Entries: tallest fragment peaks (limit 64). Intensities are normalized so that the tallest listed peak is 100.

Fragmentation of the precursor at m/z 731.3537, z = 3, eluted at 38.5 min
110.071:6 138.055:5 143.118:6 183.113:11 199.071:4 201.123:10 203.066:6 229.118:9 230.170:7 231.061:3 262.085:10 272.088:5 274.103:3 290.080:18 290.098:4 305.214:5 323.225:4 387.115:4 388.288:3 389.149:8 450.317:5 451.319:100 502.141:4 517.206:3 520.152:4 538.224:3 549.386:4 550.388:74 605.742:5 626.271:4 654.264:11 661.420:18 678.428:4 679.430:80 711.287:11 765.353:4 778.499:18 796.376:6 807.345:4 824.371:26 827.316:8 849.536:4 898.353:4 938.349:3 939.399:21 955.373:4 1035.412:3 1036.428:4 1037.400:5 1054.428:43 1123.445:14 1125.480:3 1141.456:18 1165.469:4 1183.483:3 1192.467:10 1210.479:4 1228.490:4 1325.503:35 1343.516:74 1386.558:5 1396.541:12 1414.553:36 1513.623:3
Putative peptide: C[Carbamidomethyl]EVQHGIDDSSDAVEVK[TMTpro]
Assignment confidence: 0.99
Formula: C84[13C]7H147N23[15N]2O35S | Theoretical neutral mass: 2191.0388 Da | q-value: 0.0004 | Order not fixed by the main ion series: C1-E2
Matched peaks: y1 451.319, y2 550.388, y3 679.430, y4 778.499, y5 849.536, b2 290.080, b3 389.149, b4 517.206, b5 654.264, b6 711.287, b7 824.371, b8 939.399, b9 1054.428, b10 1141.456, b11 1228.490, b12 1343.516, b13 1414.553, b14 1513.623, y3-H2O 661.420, b7-NH3 807.345, b9-NH3 1037.400, b10-H2O 1123.445, b11-H2O 1210.479, b11-H2O(2+) 605.742, b12-H2O 1325.503, b13-H2O 1396.541, a2 262.085, a5 626.271, a7 796.376, a13 1386.558, internal EV-CO 201.123, internal DS 203.066, internal EV 229.118, internal DD 231.061, internal DSS-H2O 272.088, internal SDA 274.103, internal DSS 290.098, imm. H 110.071, intact tag 305.214

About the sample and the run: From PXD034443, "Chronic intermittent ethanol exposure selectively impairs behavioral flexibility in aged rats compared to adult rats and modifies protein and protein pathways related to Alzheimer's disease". Sample source (organism): Rattus norvegicus. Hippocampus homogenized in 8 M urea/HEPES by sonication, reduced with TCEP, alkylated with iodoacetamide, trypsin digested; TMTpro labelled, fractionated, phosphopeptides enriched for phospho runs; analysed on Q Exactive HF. Digest: trypsin. MS used: Q Exactive HF.